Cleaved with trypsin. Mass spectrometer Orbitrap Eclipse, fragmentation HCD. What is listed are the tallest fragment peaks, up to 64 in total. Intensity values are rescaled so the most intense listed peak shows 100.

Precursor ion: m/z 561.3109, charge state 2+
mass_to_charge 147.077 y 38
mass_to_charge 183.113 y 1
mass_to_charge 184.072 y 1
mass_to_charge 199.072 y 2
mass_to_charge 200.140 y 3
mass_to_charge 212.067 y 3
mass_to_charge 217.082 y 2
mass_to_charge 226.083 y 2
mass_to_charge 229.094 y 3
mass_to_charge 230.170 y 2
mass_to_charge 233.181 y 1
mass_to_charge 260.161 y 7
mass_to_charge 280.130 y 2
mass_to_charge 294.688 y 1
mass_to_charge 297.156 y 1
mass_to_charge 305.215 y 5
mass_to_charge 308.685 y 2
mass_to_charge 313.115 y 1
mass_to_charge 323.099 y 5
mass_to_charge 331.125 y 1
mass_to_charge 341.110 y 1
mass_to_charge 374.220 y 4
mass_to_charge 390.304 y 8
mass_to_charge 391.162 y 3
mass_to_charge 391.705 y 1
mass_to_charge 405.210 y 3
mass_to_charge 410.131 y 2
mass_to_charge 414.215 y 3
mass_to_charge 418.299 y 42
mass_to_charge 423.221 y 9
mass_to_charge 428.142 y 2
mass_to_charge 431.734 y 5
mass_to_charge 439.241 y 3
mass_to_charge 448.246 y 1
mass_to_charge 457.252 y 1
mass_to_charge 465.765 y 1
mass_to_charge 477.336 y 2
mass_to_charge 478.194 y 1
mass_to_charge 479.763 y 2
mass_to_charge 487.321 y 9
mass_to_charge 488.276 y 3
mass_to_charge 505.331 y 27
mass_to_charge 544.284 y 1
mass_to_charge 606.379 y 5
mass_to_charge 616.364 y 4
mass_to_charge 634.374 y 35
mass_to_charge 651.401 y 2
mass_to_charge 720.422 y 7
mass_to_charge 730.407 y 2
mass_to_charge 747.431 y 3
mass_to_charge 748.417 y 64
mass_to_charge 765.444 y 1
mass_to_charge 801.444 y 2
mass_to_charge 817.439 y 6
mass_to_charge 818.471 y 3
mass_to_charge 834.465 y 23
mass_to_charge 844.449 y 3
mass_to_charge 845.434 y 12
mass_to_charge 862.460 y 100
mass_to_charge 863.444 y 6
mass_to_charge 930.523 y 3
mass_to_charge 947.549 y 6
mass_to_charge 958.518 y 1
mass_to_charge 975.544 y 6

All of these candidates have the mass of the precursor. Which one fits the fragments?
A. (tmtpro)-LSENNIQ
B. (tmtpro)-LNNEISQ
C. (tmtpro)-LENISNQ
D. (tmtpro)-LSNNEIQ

Option A, (tmtpro)-LSENNIQ.

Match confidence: 99%
Peak identities:
| m/z | ion |
|---|---|
| 147.08 | y1 |
| 260.16 | y2 |
| 418.30 | b1 |
| 505.33 | b2 |
| 634.37 | b3 |
| 748.42 | b4 |
| 862.46 | b5 |
| 975.54 | b6 |
| 487.32 | b2-18 |
| 616.36 | b3-18 |
| 730.41 | b4-18 |
| 844.45 | b5-18 |
| 845.43 | b5-17 |
| 958.52 | b6-17 |
| 390.30 | a1 |
| 477.34 | a2 |
| 606.38 | a3 |
| 720.42 | a4 |
| 834.47 | a5 |
| 947.55 | a6 |
| 199.07 | SE-18 internal |
| 217.08 | SE internal |
| 229.09 | NN internal |
| 313.12 | SEN-18 internal |
| 331.13 | SEN internal |
| 305.22 | cleaved tag |